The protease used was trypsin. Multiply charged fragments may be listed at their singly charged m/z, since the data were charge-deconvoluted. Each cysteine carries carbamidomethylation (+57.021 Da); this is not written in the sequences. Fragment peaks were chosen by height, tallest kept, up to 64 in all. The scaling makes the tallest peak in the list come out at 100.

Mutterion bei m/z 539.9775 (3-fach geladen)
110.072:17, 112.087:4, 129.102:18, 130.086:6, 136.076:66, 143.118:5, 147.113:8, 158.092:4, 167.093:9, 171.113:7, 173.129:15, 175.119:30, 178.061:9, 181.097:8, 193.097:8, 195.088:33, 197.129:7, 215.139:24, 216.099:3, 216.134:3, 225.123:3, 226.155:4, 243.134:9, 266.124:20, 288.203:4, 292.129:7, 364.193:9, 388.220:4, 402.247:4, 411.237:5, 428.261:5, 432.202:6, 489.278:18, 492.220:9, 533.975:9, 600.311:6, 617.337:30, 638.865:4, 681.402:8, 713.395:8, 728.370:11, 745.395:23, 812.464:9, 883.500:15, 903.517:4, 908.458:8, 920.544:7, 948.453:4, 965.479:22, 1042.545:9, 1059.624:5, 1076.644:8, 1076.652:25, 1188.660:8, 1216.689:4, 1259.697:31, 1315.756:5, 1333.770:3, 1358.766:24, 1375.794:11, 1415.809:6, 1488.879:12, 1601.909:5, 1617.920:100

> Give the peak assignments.
y1 = 175.119, y2 = 288.203, y8 = 920.544, y9 = 1076.644, y11++ = 638.865, y12 = 1375.794, y13 = 1488.879, b2 = 243.134, y1-NH3 = 158.092, y8-NH3 = 903.517, y9-NH3 = 1059.624, y10-NH3 = 1188.660, y11-NH3 = 1259.697, y12-NH3 = 1358.766, b2-H2O = 225.123, b13-H2O++ = 713.395, a2 = 215.139, precursor-H2O+++ = 533.975, precursor = 1617.920, immonium R-NH3 = 112.087

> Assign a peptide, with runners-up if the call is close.
ELVAERPQRPPGIR (secure)

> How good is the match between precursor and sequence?
The calculated m/z is 539.9776, so the error is -0.2 ppm.

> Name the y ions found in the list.
y1, y2, y8, y9, y11, y12 and y13.